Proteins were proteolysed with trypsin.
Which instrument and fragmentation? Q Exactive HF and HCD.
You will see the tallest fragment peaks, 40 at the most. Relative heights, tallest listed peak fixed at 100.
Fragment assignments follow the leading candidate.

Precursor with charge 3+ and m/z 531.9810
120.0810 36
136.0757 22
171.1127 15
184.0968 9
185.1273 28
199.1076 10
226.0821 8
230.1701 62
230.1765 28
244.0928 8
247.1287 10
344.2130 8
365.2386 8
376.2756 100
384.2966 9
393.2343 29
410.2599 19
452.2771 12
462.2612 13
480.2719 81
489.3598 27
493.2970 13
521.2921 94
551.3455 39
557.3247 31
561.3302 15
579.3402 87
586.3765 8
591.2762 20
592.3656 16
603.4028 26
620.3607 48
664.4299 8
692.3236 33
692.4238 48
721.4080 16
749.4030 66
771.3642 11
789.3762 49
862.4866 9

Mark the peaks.
y1+ +K[TMT6plex] (376.2756), y2+ +L (489.3598), y3+ +N (603.4028), b1+ +[TMT6plex]-Y (393.2343), b2+ +Q (521.2921), b3+ +V (620.3607), b4+ +E (749.4030), b5+ +L (862.4866), y3-NH3+ (586.3765), a1+ (365.2386), a2+ (493.2970), a3+ (592.3656), a4+ (721.4080), immonium Y (136.0757), intact tag (230.1701)

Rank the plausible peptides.
* [TMT6plex]-YQVELENLK[TMT6plex], probability 99%

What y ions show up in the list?
y1, y2 and y3.

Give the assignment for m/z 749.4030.
The signal at m/z 749.4030 is annotated b4+: the first 4 residues (YQVE), charge 1+.

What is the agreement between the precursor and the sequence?
The calculated m/z equals 531.9799; accordingly, the error equals +2.0 ppm.

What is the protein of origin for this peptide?
TATA element modulatory factor (TMF1, P82094), residues 866 to 874.